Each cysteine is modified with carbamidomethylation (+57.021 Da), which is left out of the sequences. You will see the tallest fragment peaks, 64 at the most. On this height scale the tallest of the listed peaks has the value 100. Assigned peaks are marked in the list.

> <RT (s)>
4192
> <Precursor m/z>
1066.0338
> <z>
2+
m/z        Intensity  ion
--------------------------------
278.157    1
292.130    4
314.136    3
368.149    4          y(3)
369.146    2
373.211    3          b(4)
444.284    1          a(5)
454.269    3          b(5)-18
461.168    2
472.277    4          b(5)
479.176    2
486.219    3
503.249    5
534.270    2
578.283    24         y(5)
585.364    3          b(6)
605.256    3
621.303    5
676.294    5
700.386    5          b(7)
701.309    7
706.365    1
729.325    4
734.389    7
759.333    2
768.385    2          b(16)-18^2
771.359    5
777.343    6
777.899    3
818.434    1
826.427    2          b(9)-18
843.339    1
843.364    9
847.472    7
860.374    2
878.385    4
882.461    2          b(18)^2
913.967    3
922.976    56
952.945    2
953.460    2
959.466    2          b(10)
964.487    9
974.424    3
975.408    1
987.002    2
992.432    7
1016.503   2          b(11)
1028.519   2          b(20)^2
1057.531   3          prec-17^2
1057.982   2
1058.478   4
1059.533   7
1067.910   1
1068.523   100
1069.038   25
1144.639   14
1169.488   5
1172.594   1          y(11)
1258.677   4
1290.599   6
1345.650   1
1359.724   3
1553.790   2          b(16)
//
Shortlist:
  TTGIVLDSGDGVTHTVPIYEG, 90%
Explained intensity: 16%
Cleavages seen: 9 of 20
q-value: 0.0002
Precursor neutral mass: 2130.053 Da
Cleavage: one end was not made by the enzyme

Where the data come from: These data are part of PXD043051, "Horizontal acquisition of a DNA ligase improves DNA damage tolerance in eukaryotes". Sample source (organism): Adineta vaga. Experimental condition: material: whole animal soluble protein extract. Enzyme: trypsin. Acquired on timsTOF Pro.